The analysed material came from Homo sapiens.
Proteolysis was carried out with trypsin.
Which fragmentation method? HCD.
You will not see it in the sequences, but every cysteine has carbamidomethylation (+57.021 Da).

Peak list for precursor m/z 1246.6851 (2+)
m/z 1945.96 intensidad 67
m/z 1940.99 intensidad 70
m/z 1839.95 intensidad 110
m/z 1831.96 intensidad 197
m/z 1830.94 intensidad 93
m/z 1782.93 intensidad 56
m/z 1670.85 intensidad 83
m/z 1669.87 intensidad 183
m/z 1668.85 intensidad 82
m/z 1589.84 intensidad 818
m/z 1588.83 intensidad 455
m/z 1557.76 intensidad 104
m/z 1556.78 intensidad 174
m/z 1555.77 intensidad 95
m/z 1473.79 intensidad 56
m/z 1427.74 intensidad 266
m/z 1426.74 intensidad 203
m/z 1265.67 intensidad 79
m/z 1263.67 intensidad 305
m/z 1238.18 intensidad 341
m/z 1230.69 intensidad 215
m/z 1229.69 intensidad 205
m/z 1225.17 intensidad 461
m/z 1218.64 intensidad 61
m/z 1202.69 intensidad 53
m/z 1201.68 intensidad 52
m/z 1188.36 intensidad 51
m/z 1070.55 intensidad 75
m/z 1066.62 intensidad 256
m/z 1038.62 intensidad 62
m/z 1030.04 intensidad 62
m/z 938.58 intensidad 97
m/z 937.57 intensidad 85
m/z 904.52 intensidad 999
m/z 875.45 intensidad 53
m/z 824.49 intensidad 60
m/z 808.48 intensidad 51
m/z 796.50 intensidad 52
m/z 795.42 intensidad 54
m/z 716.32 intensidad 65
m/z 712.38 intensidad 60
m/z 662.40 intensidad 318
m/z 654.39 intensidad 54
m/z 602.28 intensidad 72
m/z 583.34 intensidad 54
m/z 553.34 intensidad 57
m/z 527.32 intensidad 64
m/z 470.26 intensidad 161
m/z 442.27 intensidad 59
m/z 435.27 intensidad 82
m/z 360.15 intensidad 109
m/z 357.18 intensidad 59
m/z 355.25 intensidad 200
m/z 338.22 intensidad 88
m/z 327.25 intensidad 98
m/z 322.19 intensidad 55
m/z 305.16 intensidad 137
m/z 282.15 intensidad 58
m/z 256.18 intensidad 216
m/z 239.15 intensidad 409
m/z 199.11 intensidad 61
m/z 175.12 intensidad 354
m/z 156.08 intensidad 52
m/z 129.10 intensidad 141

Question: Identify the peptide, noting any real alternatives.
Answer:
1) VRVPTTGIIEYPFDLENIIFR (99%)

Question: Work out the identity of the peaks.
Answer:
* 175.12 = y1
* 199.11 = int PT
* 239.15 = b2-NH3
* 256.18 = b2
* 305.16 = y2-NH3
* 322.19 = y2
* 327.25 = a3
* 338.22 = b3-NH3
* 355.25 = b3
* 357.18 = int LEN
* 360.15 = int PFD
* 435.27 = y3
* 470.26 = int LENI
* 553.34 = b5
* 583.34 = int PTTGII
* 602.28 = int PFDLE
* 654.39 = b6
* 662.40 = y5
* 716.32 = int PFDLEN
* 796.50 = a8
* 824.49 = b8
* 904.52 = y7
* 937.57 = b9
* 938.58 = b9 13C
* 1038.62 = a10
* 1066.62 = b10
* 1201.68 = a11
* 1202.69 = a11 13C
* 1229.69 = b11
* 1230.69 = b11 13C
* 1238.18 = precursor-NH3(2+)
* 1263.67 = y10
* 1426.74 = y11
* 1427.74 = y11 13C
* 1473.79 = b13
* 1555.77 = y12
* 1556.78 = y12 13C
* 1588.83 = b14
* 1589.84 = b14 13C
* 1668.85 = y13
* 1830.94 = b16

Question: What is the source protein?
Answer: Guanine nucleotide-binding protein subunit alpha-11 (GNA11, P29992), residues 182 to 202; number of other genes with the same peptide: 1.